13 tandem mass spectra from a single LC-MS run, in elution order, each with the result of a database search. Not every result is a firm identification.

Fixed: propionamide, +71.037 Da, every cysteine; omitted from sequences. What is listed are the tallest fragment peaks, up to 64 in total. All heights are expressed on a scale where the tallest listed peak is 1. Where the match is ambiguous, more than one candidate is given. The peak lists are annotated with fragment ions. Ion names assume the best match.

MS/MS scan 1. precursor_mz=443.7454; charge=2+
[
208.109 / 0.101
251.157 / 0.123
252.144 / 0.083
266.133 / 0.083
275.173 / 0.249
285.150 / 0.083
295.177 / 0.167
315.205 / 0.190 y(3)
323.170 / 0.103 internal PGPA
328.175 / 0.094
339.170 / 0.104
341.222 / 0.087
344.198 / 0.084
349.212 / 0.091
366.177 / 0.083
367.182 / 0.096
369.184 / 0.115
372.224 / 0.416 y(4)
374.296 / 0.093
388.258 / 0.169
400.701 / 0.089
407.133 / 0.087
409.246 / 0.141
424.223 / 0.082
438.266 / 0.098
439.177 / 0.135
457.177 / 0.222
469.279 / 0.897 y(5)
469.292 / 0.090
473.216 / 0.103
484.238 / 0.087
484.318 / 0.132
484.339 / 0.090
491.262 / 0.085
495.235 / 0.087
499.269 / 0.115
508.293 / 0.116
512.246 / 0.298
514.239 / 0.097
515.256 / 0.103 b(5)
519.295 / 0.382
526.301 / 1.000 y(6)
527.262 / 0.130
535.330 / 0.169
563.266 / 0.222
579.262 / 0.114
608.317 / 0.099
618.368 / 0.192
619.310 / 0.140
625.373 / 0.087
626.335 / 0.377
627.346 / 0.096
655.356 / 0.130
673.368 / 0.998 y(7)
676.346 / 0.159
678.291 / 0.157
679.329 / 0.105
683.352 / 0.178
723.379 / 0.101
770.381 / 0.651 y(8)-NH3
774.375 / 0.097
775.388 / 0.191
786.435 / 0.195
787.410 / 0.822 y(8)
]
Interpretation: VNFGPGPAK (prob. 99%)
Residues whose order the peaks leave open: P7-K9

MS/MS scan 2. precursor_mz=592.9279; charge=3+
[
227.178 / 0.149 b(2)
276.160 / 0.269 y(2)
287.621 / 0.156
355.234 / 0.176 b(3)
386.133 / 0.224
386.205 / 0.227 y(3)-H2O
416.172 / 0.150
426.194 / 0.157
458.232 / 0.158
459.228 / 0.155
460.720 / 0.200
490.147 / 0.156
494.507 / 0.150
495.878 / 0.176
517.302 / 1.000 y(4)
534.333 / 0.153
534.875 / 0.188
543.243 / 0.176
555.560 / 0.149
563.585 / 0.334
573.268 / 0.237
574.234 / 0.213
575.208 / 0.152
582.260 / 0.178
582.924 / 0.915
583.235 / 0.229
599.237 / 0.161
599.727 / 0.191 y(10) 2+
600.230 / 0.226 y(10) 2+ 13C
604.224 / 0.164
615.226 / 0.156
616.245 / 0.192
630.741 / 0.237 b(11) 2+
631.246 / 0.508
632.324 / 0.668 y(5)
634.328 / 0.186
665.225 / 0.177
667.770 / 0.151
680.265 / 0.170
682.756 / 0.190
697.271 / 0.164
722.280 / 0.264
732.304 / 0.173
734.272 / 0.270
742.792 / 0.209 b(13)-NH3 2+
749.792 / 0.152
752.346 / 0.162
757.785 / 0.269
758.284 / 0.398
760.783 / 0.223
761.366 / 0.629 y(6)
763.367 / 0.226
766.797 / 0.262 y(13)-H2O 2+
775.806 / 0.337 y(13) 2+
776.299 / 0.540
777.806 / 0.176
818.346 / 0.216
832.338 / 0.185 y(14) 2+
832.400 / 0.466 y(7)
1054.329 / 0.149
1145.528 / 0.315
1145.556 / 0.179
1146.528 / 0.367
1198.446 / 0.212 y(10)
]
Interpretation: LIQSHPESAEDLQEK and an iron(III) ion in place of three protons (+52.911 Da), position not fixed by the fragments (prob. 90%)

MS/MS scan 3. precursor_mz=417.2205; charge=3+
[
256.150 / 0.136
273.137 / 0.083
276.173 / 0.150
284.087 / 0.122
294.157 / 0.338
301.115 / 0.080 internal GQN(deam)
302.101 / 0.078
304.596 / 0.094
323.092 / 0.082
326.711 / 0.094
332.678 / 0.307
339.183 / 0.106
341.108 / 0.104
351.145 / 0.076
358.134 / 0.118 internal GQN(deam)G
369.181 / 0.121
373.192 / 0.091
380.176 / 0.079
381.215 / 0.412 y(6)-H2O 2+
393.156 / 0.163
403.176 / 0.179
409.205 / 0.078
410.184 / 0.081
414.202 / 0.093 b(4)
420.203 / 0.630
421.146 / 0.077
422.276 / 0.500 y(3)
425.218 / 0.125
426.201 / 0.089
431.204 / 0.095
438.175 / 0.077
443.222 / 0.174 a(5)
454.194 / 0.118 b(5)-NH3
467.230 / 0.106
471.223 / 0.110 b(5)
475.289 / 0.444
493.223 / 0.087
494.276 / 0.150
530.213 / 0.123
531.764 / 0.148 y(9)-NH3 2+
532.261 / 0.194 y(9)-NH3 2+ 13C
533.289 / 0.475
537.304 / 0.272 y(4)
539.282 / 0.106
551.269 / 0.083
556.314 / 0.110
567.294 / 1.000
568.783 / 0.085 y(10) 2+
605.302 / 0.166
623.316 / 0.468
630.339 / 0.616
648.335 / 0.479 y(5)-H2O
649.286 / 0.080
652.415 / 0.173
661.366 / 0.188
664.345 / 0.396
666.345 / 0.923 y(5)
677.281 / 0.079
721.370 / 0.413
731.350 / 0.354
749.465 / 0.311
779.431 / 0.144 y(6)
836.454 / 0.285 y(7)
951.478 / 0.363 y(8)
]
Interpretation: LGQN(deam)GIEDFKK (prob. 98%)
Residues whose order the peaks leave open: G2-Q3, F9-K11

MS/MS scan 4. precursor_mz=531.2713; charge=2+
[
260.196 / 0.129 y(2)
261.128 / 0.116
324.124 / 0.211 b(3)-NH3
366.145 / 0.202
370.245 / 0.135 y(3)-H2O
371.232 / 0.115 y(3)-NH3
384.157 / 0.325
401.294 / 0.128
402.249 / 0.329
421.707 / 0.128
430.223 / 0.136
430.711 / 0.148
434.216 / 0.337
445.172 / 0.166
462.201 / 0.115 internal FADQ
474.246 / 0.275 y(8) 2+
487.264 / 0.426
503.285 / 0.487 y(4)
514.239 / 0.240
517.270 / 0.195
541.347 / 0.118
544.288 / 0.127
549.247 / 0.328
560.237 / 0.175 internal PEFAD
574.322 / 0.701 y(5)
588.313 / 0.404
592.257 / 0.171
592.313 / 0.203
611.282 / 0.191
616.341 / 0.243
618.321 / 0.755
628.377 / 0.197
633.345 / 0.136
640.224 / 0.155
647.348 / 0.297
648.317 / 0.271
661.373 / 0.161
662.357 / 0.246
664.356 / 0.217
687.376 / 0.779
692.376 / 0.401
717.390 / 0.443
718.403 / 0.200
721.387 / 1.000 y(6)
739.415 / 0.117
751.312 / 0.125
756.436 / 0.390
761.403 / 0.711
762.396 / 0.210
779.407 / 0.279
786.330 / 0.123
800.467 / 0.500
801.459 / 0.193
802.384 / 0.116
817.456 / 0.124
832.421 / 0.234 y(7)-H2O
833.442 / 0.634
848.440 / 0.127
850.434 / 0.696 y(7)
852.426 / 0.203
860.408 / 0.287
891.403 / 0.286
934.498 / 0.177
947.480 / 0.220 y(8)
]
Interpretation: NPEFADQIK (prob. 99%)
Residues whose order the peaks leave open: D6-Q7, I8-K9

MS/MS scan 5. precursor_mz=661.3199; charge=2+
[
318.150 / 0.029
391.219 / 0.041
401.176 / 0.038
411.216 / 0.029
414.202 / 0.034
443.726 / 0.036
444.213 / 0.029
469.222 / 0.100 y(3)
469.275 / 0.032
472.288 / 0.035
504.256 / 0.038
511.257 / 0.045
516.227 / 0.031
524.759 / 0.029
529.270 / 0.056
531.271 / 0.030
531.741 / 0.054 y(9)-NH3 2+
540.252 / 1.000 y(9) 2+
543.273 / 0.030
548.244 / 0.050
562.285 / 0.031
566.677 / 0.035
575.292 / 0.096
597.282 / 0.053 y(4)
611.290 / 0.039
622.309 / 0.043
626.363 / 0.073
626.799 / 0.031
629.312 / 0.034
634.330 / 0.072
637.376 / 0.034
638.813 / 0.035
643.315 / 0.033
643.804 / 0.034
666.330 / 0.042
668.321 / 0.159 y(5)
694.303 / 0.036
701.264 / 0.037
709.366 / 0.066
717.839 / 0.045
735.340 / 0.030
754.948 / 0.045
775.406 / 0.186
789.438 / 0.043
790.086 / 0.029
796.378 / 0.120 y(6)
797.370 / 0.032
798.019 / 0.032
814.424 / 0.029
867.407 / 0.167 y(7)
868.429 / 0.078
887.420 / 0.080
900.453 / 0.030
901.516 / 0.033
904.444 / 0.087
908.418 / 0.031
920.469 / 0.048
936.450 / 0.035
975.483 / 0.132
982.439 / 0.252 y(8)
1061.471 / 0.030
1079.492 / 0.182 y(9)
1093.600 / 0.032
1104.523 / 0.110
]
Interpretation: LEPN(deam)AQAQMYR (prob. 99%)
Residues whose order the peaks leave open: L1-E2, M9-R11

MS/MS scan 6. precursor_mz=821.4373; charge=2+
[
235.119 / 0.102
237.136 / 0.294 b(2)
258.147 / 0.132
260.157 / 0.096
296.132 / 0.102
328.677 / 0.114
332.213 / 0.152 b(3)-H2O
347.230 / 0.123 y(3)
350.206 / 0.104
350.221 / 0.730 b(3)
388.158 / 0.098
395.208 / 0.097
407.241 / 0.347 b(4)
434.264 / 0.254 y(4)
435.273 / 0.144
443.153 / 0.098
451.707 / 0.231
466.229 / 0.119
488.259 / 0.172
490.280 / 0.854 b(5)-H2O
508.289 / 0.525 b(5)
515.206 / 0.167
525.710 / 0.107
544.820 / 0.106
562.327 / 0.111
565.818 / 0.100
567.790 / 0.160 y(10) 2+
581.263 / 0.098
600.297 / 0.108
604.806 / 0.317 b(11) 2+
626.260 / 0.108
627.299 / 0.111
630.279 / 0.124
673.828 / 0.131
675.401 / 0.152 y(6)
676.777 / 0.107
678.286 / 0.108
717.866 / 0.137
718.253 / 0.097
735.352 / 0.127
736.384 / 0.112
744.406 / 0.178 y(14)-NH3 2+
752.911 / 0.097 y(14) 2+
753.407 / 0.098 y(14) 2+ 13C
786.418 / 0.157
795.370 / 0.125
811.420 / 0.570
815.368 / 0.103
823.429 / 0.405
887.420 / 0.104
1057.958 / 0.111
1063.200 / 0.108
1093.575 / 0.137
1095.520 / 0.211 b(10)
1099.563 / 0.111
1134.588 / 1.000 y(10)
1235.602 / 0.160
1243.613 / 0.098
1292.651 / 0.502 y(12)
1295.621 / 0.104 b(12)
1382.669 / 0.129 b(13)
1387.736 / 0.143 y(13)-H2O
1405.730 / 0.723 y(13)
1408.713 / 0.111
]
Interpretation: HVIGTPCSTQISSLK (prob. 99%)
Residues whose order the peaks leave open: P6-T9, L14-K15

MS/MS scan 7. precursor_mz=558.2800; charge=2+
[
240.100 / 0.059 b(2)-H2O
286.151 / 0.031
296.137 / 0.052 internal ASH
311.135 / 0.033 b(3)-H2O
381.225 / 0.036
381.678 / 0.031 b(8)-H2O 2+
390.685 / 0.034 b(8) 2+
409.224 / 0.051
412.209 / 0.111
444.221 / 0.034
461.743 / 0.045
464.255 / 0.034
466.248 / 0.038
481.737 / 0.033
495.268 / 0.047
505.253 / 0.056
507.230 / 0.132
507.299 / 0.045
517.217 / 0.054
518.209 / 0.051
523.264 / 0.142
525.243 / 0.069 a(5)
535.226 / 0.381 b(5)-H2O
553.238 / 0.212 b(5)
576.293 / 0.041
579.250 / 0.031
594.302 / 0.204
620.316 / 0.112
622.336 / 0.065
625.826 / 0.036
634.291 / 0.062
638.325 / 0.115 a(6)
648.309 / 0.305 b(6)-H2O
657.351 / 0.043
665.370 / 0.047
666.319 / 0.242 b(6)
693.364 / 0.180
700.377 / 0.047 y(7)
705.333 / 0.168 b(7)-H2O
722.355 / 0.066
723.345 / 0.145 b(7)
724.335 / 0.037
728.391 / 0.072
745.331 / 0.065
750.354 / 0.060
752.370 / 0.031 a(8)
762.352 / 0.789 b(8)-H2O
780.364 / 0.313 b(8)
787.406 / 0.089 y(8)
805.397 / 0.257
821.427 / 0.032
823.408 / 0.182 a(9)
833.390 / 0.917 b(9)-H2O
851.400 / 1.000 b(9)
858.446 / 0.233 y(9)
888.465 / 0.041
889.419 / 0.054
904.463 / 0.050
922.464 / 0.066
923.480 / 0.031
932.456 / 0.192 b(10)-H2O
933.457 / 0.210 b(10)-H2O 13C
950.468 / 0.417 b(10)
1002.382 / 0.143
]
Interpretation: EQASHLGGAVF (prob. 99%)
Residues whose order the peaks leave open: E1-Q2

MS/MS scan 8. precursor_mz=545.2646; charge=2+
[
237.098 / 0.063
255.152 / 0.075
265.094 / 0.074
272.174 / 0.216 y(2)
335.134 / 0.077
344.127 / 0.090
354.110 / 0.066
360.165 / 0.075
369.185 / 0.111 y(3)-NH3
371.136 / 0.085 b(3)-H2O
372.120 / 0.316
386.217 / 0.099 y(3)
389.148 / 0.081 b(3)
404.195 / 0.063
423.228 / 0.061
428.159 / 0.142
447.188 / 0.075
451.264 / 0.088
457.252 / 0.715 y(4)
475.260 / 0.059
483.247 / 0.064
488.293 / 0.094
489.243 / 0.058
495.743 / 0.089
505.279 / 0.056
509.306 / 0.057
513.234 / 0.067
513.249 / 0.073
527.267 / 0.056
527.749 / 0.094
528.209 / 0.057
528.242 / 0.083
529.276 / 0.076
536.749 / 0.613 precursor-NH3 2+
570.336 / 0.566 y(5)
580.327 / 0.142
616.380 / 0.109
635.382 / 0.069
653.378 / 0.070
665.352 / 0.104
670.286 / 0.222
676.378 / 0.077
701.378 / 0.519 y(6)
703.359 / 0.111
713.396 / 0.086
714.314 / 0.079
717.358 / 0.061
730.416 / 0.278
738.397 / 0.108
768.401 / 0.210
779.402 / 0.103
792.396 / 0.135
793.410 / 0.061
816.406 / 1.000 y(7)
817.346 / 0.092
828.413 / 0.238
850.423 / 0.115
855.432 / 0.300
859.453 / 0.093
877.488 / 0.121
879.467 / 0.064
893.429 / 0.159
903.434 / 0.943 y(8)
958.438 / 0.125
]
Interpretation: WSDMLANPR (prob. 99%)
Residues whose order the peaks leave open: P8-R9

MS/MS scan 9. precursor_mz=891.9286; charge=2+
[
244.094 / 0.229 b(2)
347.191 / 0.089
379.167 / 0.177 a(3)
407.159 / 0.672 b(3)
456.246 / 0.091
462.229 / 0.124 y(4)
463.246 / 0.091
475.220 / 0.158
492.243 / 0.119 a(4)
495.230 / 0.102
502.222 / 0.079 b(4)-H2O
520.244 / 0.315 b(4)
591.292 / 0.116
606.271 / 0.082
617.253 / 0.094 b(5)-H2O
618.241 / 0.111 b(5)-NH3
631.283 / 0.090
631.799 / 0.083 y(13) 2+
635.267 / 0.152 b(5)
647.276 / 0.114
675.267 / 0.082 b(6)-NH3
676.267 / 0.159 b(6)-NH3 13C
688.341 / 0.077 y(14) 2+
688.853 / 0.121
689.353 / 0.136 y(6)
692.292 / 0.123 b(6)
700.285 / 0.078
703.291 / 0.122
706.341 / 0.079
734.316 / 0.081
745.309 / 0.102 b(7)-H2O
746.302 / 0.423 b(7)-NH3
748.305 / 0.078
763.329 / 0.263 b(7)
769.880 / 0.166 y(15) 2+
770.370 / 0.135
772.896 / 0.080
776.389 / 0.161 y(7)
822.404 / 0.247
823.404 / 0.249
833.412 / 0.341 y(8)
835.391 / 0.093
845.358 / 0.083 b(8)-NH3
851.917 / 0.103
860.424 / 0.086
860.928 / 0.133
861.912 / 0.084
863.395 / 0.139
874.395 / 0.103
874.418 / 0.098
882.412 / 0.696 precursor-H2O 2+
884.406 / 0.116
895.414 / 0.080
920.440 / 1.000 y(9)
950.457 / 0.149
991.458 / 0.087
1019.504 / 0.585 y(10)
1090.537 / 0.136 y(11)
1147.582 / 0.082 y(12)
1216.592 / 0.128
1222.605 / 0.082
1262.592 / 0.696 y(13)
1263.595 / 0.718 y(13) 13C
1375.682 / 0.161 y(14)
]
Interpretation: QDYLN(deam)GAVSGSVQATDR with an M+1 precursor (prob. 90%)
Residues whose order the peaks leave open: Q1-D2, V12-Q13, A14-R17

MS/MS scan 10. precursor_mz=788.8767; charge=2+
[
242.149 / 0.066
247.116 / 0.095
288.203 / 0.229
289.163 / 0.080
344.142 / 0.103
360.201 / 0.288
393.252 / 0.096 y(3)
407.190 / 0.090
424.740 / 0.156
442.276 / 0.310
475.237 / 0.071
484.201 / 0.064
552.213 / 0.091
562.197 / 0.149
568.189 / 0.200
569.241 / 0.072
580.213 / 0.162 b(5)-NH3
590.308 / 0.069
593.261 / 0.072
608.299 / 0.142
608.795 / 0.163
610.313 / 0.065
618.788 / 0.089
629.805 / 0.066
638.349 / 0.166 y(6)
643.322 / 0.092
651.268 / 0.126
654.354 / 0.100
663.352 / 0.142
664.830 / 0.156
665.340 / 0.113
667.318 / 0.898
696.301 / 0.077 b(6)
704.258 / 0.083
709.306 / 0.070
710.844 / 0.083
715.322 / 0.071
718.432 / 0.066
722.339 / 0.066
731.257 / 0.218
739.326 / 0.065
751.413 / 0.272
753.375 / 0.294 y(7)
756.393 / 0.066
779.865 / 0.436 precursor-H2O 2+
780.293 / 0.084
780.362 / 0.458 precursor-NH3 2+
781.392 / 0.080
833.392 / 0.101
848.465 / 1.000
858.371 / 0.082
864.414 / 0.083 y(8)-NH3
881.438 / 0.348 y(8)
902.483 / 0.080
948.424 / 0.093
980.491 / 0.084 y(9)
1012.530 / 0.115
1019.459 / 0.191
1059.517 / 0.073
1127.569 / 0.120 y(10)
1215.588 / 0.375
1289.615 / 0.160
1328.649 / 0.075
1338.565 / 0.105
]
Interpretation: QM(ox)SSFVQN(deam)GSTFVK (prob. 80%)

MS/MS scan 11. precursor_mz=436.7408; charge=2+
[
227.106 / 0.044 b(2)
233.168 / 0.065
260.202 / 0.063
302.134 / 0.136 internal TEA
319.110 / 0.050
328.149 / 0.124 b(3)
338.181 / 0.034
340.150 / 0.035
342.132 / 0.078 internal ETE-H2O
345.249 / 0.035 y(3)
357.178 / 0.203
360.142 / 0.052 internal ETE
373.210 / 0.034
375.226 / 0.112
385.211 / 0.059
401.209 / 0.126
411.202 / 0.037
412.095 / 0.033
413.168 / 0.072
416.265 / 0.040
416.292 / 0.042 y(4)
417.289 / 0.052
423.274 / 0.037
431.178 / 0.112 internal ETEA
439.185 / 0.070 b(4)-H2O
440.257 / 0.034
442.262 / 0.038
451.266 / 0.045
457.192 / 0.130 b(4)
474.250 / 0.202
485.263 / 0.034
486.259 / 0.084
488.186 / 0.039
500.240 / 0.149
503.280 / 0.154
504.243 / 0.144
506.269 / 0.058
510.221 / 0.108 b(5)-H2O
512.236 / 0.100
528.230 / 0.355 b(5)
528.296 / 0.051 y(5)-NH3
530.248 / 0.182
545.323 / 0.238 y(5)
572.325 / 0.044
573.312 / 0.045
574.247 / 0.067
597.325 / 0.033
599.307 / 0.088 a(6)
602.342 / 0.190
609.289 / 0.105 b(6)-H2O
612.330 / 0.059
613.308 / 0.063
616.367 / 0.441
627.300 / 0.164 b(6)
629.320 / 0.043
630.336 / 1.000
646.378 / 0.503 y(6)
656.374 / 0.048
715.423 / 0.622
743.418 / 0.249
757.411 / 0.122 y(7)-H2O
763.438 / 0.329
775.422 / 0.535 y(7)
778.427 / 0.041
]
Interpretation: PETEAVVK (prob. 99%)
Residues whose order the peaks leave open: V7-K8

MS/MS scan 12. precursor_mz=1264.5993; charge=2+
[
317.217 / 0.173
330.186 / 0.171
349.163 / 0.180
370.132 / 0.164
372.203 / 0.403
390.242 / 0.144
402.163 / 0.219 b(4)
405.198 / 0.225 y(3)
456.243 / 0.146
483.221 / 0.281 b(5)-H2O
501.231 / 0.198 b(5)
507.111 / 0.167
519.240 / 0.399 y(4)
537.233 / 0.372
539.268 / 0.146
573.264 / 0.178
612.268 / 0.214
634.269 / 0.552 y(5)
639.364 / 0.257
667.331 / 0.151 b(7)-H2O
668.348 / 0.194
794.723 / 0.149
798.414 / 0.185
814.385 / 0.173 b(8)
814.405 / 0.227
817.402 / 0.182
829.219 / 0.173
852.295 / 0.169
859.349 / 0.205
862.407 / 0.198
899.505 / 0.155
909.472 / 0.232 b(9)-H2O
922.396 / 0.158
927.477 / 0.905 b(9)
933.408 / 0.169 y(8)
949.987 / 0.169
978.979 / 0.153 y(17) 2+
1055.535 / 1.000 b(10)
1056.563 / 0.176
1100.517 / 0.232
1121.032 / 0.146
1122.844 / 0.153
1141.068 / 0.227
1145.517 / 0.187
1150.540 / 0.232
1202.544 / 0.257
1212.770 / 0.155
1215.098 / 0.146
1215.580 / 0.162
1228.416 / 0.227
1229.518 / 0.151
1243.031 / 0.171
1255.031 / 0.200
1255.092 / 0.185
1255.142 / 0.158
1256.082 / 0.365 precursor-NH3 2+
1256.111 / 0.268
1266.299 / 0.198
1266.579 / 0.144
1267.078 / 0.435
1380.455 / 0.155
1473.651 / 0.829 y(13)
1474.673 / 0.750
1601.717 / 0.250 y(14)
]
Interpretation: TQDGVALEIQPLN(deam)SQEGIDNEEK (prob. 55%) / TQDGVALEIQPLNSQ(deam)EGIDNEEK (prob. 30%)
These differ only in where the modification sits.

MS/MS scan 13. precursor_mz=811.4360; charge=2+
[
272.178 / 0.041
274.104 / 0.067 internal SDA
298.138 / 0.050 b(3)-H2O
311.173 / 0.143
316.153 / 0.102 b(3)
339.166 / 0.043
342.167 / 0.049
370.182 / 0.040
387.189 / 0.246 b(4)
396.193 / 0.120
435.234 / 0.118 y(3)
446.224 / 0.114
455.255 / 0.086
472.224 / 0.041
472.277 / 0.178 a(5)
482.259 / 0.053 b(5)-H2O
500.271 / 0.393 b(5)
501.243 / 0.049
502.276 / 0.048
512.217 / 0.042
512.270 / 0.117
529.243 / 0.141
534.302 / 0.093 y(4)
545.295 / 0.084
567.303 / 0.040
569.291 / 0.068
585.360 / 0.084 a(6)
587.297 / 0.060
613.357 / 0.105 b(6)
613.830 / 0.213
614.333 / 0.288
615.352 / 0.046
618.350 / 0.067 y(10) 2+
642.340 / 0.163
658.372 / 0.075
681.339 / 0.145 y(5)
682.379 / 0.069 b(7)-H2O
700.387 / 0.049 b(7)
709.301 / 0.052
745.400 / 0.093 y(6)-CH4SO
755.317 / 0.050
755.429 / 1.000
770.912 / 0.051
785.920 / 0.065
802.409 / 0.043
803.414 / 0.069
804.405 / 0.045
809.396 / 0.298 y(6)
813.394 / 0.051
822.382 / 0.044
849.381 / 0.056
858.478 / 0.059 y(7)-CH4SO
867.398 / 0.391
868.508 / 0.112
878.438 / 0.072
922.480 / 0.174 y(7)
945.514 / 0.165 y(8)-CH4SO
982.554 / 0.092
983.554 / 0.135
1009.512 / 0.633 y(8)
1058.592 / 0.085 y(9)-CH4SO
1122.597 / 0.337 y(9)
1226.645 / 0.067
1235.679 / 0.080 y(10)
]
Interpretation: LSDALISLQM(ox)VYPR (prob. 99%)
Residues whose order the peaks leave open: L1-D3, Y12-R14

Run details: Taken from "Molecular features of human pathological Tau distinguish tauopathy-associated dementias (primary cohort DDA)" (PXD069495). The sample comes from Homo sapiens. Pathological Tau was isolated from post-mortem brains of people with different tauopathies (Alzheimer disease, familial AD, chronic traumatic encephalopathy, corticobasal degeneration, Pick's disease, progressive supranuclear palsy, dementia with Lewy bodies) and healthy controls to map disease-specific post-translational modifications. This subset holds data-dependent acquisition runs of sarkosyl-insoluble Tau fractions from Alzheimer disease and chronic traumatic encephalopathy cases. The sample: material: cerebral cortex; clinical group: chronic traumatic encephalopathy; extract: sarkosyl-insoluble fraction. Digestion: trypsin. Analysis was carried out on timsTOF Pro.